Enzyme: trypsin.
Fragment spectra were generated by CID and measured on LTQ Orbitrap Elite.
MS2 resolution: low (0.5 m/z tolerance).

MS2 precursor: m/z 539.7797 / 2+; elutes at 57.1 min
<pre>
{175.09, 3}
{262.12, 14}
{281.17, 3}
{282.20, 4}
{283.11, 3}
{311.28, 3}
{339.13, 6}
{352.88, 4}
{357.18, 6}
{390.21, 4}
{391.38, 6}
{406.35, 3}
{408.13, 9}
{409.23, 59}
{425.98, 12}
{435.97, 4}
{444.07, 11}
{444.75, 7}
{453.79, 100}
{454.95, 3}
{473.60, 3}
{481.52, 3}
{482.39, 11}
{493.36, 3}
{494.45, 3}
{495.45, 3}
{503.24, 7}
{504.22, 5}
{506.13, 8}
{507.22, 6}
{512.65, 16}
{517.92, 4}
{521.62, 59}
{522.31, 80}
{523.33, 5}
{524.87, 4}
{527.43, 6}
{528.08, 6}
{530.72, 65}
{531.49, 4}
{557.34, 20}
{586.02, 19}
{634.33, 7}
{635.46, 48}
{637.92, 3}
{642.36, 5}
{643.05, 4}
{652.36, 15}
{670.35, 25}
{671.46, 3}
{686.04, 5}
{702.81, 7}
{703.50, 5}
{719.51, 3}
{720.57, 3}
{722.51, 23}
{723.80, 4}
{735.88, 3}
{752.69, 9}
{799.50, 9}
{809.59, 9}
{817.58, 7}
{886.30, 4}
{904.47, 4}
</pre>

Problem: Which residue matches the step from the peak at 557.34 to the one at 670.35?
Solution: Spacing 113.01 -> leucine or isoleucine (L/I), residue mass 113.08.

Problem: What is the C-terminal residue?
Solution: Arginine, written R.

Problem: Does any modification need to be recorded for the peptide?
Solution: Modifications to report: none.

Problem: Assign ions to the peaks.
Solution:
mz,ion
175.09,y1
262.12,y2
409.23,y3
522.31,y4
635.46,y5
722.51,y6
809.59,y7
453.79,y8²⁺
482.39,y9²⁺
357.18,b4
444.07,b5
557.34,b6
670.35,b7
817.58,b8
904.47,b9
339.13,b4-H2O
652.36,b7-H2O
799.50,b8-H2O
642.36,a7
530.72,parent-H2O²⁺
523.33,y4 isotope
671.46,b7 isotope

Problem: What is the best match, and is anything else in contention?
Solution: DGPSSLIFSR
Estimated confidence: confident
Competing matches: none close

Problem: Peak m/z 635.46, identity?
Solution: The ion at m/z 635.46 is y5, corresponding to the last 5 residues (LIFSR), charge 1+.